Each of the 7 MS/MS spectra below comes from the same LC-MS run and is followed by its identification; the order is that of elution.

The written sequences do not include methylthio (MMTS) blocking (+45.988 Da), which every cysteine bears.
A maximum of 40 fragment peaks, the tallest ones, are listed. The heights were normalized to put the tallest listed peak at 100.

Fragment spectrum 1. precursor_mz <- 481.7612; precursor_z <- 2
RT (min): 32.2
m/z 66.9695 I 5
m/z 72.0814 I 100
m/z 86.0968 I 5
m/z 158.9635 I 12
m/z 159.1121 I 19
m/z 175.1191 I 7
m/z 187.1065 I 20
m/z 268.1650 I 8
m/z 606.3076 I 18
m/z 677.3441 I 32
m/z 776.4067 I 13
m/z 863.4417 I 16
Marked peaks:
ion	m/z
y5	606.3076
y6 +A	677.3441
y7 +V	776.4067
y8 +S	863.4417
b2 +VS	187.1065
b3-H2O	268.1650
a2	159.1121
imm. V	72.0814
Interpretation: VSVATEQTK (confident)
Modifications: none; Cleavages seen: 4 of 8; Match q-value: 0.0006; From protein: Increased sodium tolerance protein 2 (IST2, P38250); Location: 846-854

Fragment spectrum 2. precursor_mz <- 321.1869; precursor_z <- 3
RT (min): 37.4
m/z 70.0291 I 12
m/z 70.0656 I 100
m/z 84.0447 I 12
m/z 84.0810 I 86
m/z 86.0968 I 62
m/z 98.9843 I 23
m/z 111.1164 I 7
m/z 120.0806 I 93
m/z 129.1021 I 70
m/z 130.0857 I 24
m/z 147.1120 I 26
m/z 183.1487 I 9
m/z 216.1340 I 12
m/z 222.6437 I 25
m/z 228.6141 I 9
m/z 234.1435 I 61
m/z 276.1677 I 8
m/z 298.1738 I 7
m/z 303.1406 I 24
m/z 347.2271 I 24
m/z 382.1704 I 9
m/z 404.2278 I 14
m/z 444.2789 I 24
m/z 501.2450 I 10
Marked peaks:
ion	m/z
y1 +K	147.1120
y2 +S	234.1435
y3 +I	347.2271
y4 +P	444.2789
y4++	222.6437
b2 +FK	276.1677
b3 +Q	404.2278
y1-H2O	129.1021
y1-NH3	130.0857
y2-H2O	216.1340
b4-NH3	501.2450
PIS internal	298.1738
imm. P	70.0656
imm. Q-NH3	84.0447
imm. K-NH3	84.0810
imm. L/I	86.0968
imm. F	120.0806
Interpretation: FKQNPISK (confident)
Modifications: none; Cleavages seen: 6 of 7; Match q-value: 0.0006; From protein: Rab GDP-dissociation inhibitor (GDI1, P39958); Location: 60-67

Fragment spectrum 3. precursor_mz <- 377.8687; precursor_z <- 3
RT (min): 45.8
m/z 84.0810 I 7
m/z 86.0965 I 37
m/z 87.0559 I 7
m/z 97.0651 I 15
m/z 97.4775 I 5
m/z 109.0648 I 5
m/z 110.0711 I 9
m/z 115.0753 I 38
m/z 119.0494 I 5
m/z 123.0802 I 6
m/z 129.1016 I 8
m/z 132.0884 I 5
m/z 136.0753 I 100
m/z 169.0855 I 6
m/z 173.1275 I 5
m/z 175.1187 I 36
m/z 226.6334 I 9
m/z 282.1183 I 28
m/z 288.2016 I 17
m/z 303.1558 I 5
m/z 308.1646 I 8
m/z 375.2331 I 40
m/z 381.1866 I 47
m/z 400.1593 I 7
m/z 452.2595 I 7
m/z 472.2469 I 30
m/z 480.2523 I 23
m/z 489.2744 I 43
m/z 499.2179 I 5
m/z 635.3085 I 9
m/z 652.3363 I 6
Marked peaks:
ion	m/z
y1 +R	175.1187
y2 +I	288.2016
y3 +S	375.2331
y4 +N	489.2744
y5 +Y	652.3363
b3 +GSH	282.1183
b4 +V	381.1866
b5 +V	480.2523
y4-NH3	472.2469
y5-NH3	635.3085
a5	452.2595
imm. L/I	86.0965
imm. N	87.0559
imm. H	110.0711
imm. Y	136.0753
Interpretation: GSHVVYNSIR (confident)
Modifications: none; Cleavages seen: 7 of 9; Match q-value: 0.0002; From protein: ATP-dependent 6-phosphofructokinase subunit beta (PFK2, P16862); Location: 914-923

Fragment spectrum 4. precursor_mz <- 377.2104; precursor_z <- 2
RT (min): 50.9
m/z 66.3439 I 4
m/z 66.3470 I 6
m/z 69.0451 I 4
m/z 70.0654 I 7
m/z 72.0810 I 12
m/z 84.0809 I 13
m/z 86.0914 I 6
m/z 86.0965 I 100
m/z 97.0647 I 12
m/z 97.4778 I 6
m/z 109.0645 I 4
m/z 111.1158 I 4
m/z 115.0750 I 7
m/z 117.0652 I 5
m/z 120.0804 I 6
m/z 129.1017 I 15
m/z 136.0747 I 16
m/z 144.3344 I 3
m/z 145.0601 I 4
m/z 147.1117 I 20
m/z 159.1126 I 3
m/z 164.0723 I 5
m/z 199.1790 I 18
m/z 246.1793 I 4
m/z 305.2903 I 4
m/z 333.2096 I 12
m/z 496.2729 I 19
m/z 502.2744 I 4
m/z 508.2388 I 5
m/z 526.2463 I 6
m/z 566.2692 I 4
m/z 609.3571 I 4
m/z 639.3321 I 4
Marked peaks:
ion	m/z
y1 +K	147.1117
y2 +V	246.1793
y3 +S	333.2096
y4 +Y	496.2729
y5 +L	609.3571
b2 +GS	145.0601
b5 +LYS	508.2388
y1-H2O	129.1017
a2	117.0652
imm. V	72.0810
imm. K-NH3	84.0809
imm. L/I	86.0965
imm. Y	136.0747
Interpretation: GSLYSVK (confident)
Modifications: none; Cleavages seen: 5 of 6; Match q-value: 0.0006; From protein: Nucleoporin SEH1 (SEH1, P53011); Location: 109-115

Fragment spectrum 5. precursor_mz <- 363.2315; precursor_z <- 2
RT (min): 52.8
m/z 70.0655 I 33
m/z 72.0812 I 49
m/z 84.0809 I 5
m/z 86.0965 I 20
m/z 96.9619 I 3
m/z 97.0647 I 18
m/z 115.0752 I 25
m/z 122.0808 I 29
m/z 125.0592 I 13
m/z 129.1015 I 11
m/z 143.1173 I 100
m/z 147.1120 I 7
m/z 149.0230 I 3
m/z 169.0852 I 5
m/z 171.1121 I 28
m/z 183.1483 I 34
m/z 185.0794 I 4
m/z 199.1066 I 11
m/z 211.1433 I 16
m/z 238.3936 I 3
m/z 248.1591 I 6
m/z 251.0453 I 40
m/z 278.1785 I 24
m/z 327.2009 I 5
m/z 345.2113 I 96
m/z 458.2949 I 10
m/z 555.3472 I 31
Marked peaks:
ion	m/z
y1 +K	147.1120
y2 +T	248.1591
y3 +P	345.2113
y4 +L	458.2949
y5 +P	555.3472
y5++	278.1785
b2 +AV	171.1121
y1-H2O	129.1015
y3-H2O	327.2009
a2	143.1173
PL-CO internal	183.1483
PT internal	199.1066
PL internal	211.1433
imm. P	70.0655
imm. V	72.0812
imm. K-NH3	84.0809
imm. L/I	86.0965
Interpretation: AVPLPTK (confident)
Modifications: none; Cleavages seen: 5 of 6; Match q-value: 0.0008; From protein: Guanine nucleotide exchange factor SRM1 (SRM1, P21827); Location: 383-389

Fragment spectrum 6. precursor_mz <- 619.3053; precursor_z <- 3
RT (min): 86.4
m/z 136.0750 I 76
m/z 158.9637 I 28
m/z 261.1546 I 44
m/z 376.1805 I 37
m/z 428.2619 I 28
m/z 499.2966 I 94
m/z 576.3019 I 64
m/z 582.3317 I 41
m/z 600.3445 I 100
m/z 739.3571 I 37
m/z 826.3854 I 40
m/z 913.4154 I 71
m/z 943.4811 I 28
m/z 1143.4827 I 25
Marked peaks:
ion	m/z
y3 +GGK	261.1546
y4 +D	376.1805
y6 +SI	576.3019
y7 +Y	739.3571
y8 +S	826.3854
y9 +S	913.4154
y11 +DD	1143.4827
b4	428.2619
b5 +A	499.2966
b6 +T	600.3445
b9 +LDD	943.4811
b6-H2O	582.3317
imm. Y	136.0750
Interpretation: RGTIATLDDSSYSIDGGK (confident)
Modifications: none; Cleavages seen: 10 of 17; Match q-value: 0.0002; From protein: Glutamate synthase [NADH] (GLT1, Q12680); Location: 2068-2085

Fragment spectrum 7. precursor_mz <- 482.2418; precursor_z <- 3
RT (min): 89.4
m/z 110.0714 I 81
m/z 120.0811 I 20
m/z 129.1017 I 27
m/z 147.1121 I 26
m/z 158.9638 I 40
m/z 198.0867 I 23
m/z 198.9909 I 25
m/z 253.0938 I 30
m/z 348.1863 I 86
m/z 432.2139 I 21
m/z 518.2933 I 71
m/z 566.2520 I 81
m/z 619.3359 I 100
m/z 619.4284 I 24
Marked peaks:
ion	m/z
y1 +K	147.1121
y4 +GGS	348.1863
y6 +GI	518.2933
y7 +T	619.3359
b2 +HD	253.0938
b5 +VVD	566.2520
y1-H2O	129.1017
imm. H	110.0714
Interpretation: HDVVDM[Oxidation]ITGIGGSK (probable)
Modifications: oxidation on M6; Cleavages seen: 6 of 13; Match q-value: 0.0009; From protein: Glycine dehydrogenase (decarboxylating), mitochondrial (GCV2, P49095); Location: 802-815

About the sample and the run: In terms of species, the sample is from Saccharomyces cerevisiae. Experimental condition: material: whole cell lysate, affinity pulldown eluate; medium: YPD; time: mid-exponential phase. The proteins were cleaved with trypsin. Spectra were acquired on Q Exactive.